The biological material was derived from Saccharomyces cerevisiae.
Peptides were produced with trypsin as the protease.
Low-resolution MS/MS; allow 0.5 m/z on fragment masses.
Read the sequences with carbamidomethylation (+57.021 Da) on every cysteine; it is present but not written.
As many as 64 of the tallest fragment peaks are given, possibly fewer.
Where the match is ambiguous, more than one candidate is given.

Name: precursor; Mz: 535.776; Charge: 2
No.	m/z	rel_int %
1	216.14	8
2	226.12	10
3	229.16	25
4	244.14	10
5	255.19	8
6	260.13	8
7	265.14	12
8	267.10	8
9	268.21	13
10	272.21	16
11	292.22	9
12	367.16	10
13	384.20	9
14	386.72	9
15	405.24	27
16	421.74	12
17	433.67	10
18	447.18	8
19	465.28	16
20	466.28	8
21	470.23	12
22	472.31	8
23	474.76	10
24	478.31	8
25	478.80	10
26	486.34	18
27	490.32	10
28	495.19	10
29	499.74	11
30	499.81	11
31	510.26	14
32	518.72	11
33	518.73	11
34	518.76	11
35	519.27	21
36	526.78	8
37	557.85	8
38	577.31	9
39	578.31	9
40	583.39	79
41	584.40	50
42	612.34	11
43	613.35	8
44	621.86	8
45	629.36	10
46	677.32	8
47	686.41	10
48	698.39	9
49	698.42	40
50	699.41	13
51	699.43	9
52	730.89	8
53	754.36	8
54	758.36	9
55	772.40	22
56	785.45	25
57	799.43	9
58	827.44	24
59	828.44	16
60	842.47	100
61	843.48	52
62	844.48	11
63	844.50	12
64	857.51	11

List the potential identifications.
DIGSDPTLPR
Posterior probability: 0.99

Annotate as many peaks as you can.
842.47: y8, 583.39: y5, 843.48: y8 isotope, 698.42: y6, 229.16: b2, 785.45: y7, 486.34: y4, 272.21: y2, 268.21: b3-H2O, 699.41: y6 isotope, 470.23: b5-H2O, 686.41: b7, 292.22: y5^2+, 799.43: b8, 255.19: y2-NH3, 526.78: p-H2O^2+, 478.31: y9^2+

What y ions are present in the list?
y2, y4, y5, y6, y7, y8 and y9.

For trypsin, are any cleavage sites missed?
No missed sites.

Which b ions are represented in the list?
b2, b7 and b8.